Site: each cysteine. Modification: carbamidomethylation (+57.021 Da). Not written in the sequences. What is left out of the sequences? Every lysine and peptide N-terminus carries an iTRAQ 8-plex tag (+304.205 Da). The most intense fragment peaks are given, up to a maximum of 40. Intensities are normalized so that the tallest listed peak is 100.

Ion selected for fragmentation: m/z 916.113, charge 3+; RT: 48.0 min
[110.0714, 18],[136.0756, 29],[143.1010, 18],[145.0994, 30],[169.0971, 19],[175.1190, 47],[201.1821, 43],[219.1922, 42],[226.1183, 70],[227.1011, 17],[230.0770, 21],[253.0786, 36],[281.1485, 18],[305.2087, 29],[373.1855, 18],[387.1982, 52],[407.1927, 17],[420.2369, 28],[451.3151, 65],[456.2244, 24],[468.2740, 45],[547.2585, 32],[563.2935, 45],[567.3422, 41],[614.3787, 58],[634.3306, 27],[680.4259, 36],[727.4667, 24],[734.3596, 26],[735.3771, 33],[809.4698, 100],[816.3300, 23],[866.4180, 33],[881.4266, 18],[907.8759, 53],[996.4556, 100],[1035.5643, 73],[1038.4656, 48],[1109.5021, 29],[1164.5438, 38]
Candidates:
  YVLEPEPQFTEAGDMTAGPYAR 0.99
Chemical formula: C116[13C]7H184N29[15N]O39S
Intensity explained: 44%
Bonds covered: 12 of 21
Measured neutral mass: 2745.317 Da
Residues the ladder does not order: P5-E6, P7-E11, G13-D14, G18-A21
Fragment annotation:
809.4698 → b4
1035.5643 → b6
226.1183 → int AGP
1038.4656 → y10
175.1190 → y1
563.2935 → y5
468.2740 → b1
567.3422 → b2
680.4259 → b3
735.3771 → y7
866.4180 → y8
1109.5021 → y11
136.0756 → Imm-Y
634.3306 → y6
373.1855 → int PQF

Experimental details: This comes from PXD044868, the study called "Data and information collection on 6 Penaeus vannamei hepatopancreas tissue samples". Biological source: Penaeus vannamei. Recorded for this sample: material: hepatopancreas; treatment: white spot syndrome virus infection; time: 12 h post infection. enzyme=trypsin. The instrument was Q Exactive HF.